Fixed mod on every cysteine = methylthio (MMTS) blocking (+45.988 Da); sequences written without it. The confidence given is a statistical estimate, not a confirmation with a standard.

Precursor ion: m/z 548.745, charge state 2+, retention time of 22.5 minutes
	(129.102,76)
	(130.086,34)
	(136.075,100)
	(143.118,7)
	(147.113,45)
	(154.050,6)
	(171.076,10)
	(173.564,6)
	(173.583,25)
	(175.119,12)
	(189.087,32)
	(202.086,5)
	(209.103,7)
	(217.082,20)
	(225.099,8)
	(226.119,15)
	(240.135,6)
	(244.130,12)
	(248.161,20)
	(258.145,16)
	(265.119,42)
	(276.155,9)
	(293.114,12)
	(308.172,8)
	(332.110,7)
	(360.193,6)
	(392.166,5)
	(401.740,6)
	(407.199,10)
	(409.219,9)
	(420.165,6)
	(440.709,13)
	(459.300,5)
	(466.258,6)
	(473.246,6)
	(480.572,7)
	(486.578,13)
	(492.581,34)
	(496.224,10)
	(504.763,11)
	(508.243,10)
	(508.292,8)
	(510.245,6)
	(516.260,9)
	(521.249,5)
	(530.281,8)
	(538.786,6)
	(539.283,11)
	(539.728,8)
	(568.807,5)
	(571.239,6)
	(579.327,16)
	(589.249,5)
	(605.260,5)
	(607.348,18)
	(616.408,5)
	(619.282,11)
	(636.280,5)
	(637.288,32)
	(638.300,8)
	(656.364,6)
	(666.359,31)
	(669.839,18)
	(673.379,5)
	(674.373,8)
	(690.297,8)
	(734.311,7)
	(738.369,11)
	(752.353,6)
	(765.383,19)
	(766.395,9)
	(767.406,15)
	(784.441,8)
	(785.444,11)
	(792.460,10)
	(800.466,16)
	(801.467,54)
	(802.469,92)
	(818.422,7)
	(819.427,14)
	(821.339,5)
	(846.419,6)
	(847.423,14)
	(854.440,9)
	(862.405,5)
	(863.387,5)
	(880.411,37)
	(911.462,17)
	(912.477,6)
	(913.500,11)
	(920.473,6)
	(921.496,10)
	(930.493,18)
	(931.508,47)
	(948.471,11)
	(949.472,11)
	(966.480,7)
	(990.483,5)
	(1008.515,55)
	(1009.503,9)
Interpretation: SEDKETMEK
Certainty: 99%
Monoisotopic mass: 1095.4754 Da
Explained intensity: 27%
Backbone bonds with an ion: 7 of 8
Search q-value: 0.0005
From protein: Endoplasmic reticulum chaperone BiP (Hspa5, P20029)
Position in protein: 589-597
Organism: Mus musculus
Residues the ladder does not order: S1-E2
Annotated peaks: {"129.102": "y1-H2O", "130.086": "y1-NH3", "147.113": "y1", "189.087": "a2", "217.082": "b2", "258.145": "y2-H2O", "276.155": "y2", "332.110": "b3", "407.199": "y3", "440.709": "y7++", "496.224": "y8-H2O++", "508.243": "y4", "571.239": "b5-H2O", "589.249": "b5", "619.282": "y5-H2O", "637.288": "y5", "690.297": "b6", "765.383": "y6", "821.339": "b7", "862.405": "y7-H2O", "863.387": "y7-NH3", "880.411": "y7"}

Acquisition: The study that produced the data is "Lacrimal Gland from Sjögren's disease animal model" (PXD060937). The origin of the sample is Mus musculus. Enzyme used for proteolysis: trypsin. Instrument = Orbitrap Fusion ETD; fragmentation = HCD.